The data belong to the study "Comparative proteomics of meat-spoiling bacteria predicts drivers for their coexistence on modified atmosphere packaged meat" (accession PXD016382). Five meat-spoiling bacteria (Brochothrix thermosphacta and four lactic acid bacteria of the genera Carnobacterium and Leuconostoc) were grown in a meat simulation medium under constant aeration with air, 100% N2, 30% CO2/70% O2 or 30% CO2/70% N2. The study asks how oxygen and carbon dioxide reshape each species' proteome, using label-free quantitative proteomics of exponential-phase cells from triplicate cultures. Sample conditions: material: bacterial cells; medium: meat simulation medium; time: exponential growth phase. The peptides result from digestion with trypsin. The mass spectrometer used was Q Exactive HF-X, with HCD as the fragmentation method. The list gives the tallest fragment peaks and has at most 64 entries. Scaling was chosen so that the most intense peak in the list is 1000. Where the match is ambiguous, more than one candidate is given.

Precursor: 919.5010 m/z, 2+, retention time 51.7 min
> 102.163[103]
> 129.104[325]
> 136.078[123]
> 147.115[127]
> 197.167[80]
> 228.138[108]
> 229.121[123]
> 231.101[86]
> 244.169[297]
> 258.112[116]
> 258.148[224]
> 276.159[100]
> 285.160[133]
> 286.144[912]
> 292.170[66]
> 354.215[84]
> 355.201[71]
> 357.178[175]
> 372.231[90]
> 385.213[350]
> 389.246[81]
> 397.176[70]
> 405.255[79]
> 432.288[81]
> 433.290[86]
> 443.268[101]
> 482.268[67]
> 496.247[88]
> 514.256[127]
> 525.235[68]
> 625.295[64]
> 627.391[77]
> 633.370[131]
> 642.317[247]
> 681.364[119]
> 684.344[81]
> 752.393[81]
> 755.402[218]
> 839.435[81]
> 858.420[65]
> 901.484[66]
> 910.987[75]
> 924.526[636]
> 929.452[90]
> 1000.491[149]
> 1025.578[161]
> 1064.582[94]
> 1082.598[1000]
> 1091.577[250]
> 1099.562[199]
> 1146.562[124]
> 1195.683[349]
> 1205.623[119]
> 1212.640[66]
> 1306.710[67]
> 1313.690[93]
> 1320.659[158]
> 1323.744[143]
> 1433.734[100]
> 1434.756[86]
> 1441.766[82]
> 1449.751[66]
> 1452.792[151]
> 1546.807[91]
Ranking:
* KYLLDNPELYAEIEK (90%)
Chemical formula: C85H132N18O27 | Monoisotopic mass: 1836.9509 Da | Matched intensity: 21% | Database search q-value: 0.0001 | From protein: Protein RecA (recA, A0AAW9JZW8) | Residues: 306-320
Peak annotations:
y(1)-H2O 129.104
immonium Y 136.078
y(1) 147.115
y(2)-H2O 258.148
y(2) 276.159
b(2) 292.170
y(3) 389.246
b(3) 405.255
b(5) 633.370
y(6) 752.393
precursor-NH3^2 910.987
y(9) 1091.577
y(10) 1205.623
y(11) 1320.659
y(12) 1433.734
b(12) 1449.751
Likely interfering peptide: DGLVEQIGTPAELAAQPK (2+), giving y(2) 244.169, b(3) 286.144, y(3) 372.231, b(4) 385.213, y(4) 443.268, b(5) 514.256, y(6) 627.391, b(6) 642.317, b(7) 755.402, y(9) 924.526, y(10) 1025.578, y(11) 1082.598, y(12) 1195.683, y(13) 1323.744, y(14) 1452.792